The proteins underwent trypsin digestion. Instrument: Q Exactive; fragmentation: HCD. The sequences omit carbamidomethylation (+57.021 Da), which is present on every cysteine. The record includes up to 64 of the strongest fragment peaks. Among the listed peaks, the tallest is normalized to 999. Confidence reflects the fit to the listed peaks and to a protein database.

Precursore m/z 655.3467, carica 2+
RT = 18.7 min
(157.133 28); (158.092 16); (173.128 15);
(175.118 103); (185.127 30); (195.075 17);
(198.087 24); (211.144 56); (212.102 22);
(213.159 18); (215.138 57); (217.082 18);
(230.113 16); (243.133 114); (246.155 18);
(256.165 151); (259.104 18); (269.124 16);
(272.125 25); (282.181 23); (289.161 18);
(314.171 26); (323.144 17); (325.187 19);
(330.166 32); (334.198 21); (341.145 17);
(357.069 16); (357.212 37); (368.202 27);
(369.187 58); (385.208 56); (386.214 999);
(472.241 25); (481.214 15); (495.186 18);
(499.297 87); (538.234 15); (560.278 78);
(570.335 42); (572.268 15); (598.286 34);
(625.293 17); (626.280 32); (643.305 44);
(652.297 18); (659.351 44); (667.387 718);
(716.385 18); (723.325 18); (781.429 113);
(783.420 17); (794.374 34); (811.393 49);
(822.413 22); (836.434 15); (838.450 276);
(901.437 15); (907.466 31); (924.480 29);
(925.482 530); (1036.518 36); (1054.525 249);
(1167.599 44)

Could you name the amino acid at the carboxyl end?
Arginine (R)

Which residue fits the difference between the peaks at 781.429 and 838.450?
A gap of 57.021 fits glycine (G), residue mass 57.021.

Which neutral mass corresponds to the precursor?
Neutral mass: 1308.679 Da; formula: (m/z − 1.00728) × 2.

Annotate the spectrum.
175.118	y1
289.161	y2
386.214	y3
499.297	y4
570.335	y5
667.387	y6
334.198	y6++
781.429	y7
838.450	y8
925.482	y9
1054.525	y10
1167.599	y11
256.165	b3
385.208	b4
472.241	b5
643.305	b7
811.393	b9
924.480	b10
158.092	y1-NH3
368.202	y3-H2O
369.187	y3-NH3
1036.518	y10-H2O
625.293	b7-H2O
626.280	b7-NH3
723.325	b8-NH3
357.212	a4
157.133	int AL-CO
185.127	int AL
211.144	int IP
212.102	int NP
215.138	int LE-CO
217.082	int ES
243.133	int LE
259.104	int SGN
269.124	int GNP
282.181	int PAI
314.171	int ALE
325.187	int IPN
330.166	int LES

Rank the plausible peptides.
AALESGNPAIPNR
Certainty: 99%

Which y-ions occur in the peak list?
y1, y2, y3, y4, y5, y6, y7, y8, y9, y10 and y11.